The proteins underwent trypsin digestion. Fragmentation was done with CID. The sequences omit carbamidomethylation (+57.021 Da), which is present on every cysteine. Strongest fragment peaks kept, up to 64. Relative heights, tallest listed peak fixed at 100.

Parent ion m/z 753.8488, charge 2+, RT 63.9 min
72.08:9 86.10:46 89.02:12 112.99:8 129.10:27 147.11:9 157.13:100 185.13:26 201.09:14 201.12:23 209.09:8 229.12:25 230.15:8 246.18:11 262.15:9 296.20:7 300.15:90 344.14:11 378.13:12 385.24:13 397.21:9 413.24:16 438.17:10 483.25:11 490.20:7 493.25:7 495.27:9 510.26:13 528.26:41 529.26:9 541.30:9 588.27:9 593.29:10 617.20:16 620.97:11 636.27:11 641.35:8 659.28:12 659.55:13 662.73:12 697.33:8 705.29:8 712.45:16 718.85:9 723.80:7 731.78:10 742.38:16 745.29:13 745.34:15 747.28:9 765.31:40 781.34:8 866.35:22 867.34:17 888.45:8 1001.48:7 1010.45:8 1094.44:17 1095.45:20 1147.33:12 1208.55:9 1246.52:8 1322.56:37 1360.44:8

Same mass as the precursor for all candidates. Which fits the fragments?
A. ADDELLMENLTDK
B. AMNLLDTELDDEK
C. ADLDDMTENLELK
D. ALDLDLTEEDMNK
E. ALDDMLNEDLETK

Final answer: D, ALDLDLTEEDMNK. b and y ions that find a matching peak: 1 for A, 2 for B, 2 for C, 11 for D and 4 for E.

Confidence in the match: 99%
Fragment matches: a2 (157.13), b3 (300.15), Imm-L/I (86.10), b5 (528.26), y6 (765.31), y11 (1322.56), b2 (185.13), int LD (229.12), int LD-CO (201.12), y7 (866.35), b4 (413.24), b7 (742.38), precursor-NH3^2 (745.34), a4 (385.24), b5-H2O (510.26), int DLD (344.14), y5 (636.27), y6-H2O (747.28), y1 (147.11), b6 (641.35), y4-NH3 (490.20)